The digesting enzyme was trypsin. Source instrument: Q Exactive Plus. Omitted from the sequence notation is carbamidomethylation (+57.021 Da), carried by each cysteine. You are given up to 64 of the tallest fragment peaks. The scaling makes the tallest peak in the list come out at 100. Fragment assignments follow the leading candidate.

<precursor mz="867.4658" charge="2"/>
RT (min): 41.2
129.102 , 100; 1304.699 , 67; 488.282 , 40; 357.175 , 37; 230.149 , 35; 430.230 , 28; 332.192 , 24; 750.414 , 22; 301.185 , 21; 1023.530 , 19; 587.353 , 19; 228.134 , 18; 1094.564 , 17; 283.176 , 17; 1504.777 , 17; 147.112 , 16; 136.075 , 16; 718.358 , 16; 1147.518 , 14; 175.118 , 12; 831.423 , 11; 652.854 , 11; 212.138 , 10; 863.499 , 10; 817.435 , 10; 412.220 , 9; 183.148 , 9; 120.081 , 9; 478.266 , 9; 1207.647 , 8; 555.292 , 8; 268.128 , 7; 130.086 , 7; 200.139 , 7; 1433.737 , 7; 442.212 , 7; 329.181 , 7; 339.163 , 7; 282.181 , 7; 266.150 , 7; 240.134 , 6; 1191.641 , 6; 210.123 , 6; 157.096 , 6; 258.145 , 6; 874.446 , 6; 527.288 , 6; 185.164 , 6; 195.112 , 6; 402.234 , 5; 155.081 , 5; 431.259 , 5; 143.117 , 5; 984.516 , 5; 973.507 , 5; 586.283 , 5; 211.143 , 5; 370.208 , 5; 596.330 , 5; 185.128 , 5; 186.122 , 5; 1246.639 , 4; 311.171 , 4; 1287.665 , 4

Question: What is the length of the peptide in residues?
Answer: 16 amino acid residues.

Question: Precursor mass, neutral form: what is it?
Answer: Taking the proton mass 1.00728 off the m/z and then multiplying by 2 gives 1732.917 Da.

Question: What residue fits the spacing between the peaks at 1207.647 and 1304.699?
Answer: Difference 97.052, in line with proline (P) (residue mass 97.053).

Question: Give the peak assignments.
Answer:
ion	m/z
y_1+ +K	147.11
y_3+ +GQ	332.19
y_4+ +V	431.26
y_5+ +G	488.28
y_6+ +V	587.35
y_7+ +Y	750.41
y_8+ +I	863.50
y_9+ +C	1023.53
y_10+ +A	1094.56
y_11+ +L	1207.65
y_12+ +P	1304.70
y_12++	652.85
y_13+ +E	1433.74
y_14+ +A	1504.78
b_2+ +TK	230.15
b_3+ +A	301.19
b_4+ +E	430.23
b_9+	984.52
b_11+ +YV	1246.64
y_1-H2O+	129.10
y_1-NH3+	130.09
y_2-NH3+	258.15
y_12-NH3+	1287.67
b_2-H2O+	212.14
b_3-H2O+	283.18
b_4-H2O+	412.22
a_4+	402.23
int. VG	157.10
int. PL-CO	183.15
int. LA	185.13
int. KA	200.14
int. PL	211.14
int. PLA	282.18
int. KAE-H2O	311.17
int. KAE	329.18
int. PLAC	442.21
int. PLACI	555.29
int. PLACIY	718.36
immonium Y	136.08

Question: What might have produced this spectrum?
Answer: TKAEPLACIYVGVGQK (prob. 0.99)